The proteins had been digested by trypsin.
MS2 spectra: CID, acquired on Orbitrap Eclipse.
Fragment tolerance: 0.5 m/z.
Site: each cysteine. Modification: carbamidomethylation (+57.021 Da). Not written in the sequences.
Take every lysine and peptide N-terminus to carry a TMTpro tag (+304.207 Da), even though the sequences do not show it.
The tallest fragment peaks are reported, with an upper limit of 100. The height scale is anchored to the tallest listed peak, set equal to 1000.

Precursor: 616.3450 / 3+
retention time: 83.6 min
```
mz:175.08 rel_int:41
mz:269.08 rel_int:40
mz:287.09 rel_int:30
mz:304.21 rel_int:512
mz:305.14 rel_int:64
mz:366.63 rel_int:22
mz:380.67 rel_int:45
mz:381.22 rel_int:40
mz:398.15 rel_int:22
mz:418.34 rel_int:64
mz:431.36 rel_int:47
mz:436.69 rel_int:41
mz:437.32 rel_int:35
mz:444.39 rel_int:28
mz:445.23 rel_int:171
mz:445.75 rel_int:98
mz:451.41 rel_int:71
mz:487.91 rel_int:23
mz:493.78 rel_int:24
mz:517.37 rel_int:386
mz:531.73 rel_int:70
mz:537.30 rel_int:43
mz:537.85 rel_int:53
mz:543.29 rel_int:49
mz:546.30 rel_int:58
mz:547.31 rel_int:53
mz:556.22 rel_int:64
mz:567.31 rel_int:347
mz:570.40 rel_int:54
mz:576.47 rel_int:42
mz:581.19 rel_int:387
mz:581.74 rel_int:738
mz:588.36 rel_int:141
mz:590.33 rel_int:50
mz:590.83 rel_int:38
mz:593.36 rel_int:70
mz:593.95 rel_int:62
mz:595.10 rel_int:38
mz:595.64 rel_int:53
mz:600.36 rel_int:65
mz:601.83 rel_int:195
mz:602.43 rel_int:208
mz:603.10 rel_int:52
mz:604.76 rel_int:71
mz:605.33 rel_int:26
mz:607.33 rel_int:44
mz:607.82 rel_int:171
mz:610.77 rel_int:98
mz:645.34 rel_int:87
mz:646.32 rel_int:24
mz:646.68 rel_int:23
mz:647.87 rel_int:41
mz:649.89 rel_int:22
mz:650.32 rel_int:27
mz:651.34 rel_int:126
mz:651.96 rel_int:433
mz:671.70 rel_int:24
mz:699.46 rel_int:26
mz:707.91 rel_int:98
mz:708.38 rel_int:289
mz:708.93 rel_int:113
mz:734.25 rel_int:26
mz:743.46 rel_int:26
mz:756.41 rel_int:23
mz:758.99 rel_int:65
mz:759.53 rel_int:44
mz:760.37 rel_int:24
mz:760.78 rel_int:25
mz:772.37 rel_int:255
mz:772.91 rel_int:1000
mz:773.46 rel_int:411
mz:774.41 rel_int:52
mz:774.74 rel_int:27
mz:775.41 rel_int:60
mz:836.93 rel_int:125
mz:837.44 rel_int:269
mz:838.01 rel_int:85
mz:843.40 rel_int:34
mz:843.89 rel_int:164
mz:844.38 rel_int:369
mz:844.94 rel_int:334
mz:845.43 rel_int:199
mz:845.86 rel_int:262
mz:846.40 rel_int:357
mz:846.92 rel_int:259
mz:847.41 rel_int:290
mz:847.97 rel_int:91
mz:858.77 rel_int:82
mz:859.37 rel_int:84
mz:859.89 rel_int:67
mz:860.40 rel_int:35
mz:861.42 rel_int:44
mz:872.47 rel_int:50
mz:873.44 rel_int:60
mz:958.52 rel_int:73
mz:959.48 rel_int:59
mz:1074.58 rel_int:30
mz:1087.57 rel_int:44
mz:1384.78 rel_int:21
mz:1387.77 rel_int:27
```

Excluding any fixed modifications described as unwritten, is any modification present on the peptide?
No, none to report.

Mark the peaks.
{"175.08": "y1+", "304.21": "y2+", "546.30": "y4+", "645.34": "y5+", "958.52": "y8+", "1087.57": "y9+", "445.23": "b5++", "601.83": "b8++", "651.34": "b9++", "708.38": "b10++", "772.91": "b11++", "837.44": "b12++", "743.46": "b4-NH3+", "872.47": "b5-NH3+", "610.77": "parent-H2O+++", "646.32": "y5+ 13C"}

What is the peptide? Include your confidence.
RLGEELAEVIEER
Match confidence: 0.99

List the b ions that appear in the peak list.
b5, b8, b9, b10, b11 and b12.

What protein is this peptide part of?
Transcriptional regulator, TetR family (KY5_0344, A0A291Q195), residues 138 to 150.

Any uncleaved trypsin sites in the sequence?
Cleavage did not occur after R1; the total is 1.